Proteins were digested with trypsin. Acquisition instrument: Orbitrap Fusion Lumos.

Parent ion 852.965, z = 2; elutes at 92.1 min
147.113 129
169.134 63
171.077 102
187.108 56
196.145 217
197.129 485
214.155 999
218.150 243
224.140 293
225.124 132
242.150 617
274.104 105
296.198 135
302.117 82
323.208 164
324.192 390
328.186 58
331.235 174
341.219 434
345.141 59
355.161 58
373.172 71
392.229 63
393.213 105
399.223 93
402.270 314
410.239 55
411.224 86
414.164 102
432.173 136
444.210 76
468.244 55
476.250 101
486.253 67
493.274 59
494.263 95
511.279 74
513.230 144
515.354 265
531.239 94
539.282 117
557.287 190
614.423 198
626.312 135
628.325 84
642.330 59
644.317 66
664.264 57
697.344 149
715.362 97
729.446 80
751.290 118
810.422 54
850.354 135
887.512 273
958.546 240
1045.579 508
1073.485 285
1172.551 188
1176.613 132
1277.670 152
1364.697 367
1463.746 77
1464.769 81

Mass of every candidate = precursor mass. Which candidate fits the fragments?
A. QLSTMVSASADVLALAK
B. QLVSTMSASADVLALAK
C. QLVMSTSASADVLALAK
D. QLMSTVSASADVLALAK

Candidate B. Ion types: b and y; matched: 11 for A, 15 for B, 13 for C and 11 for D.

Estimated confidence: 99%
Fragment ions: {"y1+": 147.113, "y2+": 218.150, "y3+": 331.235, "y4+": 402.270, "y5+": 515.354, "y6+": 614.423, "y7+": 729.446, "y9+": 887.512, "y10+": 958.546, "y11+": 1045.579, "y12+": 1176.613, "y13+": 1277.670, "y14+": 1364.697, "b2+": 242.150, "b3+": 341.219, "y8-NH3++": 392.229, "b2-H2O+": 224.140, "b2-NH3+": 225.124, "b3-H2O+": 323.208, "b3-NH3+": 324.192, "b4-H2O+": 410.239, "b4-NH3+": 411.224, "b5-H2O+": 511.279, "b6-H2O+": 642.330, "b11-H2O+": 1073.485, "b12-H2O+": 1172.551, "a2+": 214.155, "internal VS": 187.108, "internal SAD": 274.104, "internal DVL": 328.186, "internal ASAD": 345.141, "internal SADV": 373.172, "internal ADVL": 399.223}